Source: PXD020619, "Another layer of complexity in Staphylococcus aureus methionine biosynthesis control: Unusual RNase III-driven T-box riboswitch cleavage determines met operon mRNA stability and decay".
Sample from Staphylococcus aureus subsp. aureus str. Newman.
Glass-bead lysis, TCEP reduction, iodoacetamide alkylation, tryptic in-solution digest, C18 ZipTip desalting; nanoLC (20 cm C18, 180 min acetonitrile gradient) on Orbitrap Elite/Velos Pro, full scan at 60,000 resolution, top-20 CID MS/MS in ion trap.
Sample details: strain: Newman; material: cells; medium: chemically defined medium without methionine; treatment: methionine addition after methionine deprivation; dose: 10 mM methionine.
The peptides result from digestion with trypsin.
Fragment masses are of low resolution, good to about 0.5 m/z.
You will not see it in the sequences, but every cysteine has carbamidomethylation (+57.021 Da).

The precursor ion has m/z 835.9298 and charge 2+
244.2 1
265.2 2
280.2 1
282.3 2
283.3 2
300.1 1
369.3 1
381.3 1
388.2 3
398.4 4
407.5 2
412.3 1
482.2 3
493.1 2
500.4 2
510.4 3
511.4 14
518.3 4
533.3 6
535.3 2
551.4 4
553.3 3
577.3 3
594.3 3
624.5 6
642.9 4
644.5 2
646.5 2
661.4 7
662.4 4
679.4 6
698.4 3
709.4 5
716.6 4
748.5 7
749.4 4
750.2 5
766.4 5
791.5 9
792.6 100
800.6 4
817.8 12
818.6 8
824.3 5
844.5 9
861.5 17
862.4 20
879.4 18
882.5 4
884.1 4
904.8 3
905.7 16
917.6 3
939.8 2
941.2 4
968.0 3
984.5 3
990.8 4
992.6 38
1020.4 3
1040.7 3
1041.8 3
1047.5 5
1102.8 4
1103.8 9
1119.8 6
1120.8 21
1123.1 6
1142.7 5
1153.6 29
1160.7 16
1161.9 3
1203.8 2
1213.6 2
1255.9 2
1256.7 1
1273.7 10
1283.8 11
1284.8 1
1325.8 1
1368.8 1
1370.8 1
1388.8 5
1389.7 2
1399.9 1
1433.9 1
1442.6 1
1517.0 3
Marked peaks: {"y2 +QK[+8.0142]": 283.3, "y3 +D": 398.4, "y4 +L": 511.4, "y5 +I": 624.5, "y7 +PA": 792.6, "y8 +L": 905.7, "y9 +S": 992.6, "y10 +Q": 1120.8, "y11 +Y": 1283.8, "y13^2 +NT": 750.2, "b4": 388.2, "b5 +Y": 551.4, "b6 +Q": 679.4, "b7 +S": 766.4, "b8 +L": 879.4, "b10 +PA": 1047.5, "b11 +I": 1160.7, "b12 +L": 1273.7, "b13 +D": 1388.8, "y2-H2O": 265.2, "y10-H2O": 1102.8, "b5-H2O": 533.3, "b6-H2O": 661.4, "b7-H2O": 748.5, "b8-H2O": 861.5, "b8-NH3": 862.4, "b11-H2O": 1142.7, "b13-H2O": 1370.8, "b11 isotope": 1161.9, "y11 isotope": 1284.8, "b13 isotope": 1389.7}
Plausible peptides:
#1 GDNTYQSLPAILDQK[+8.0142] (prob. 99%)
Theoretical neutral mass: 1669.8403 Da | Mass error: +2.9 ppm | Bonds covered: 10 of 14 | Precursor neutral mass: 1669.845 Da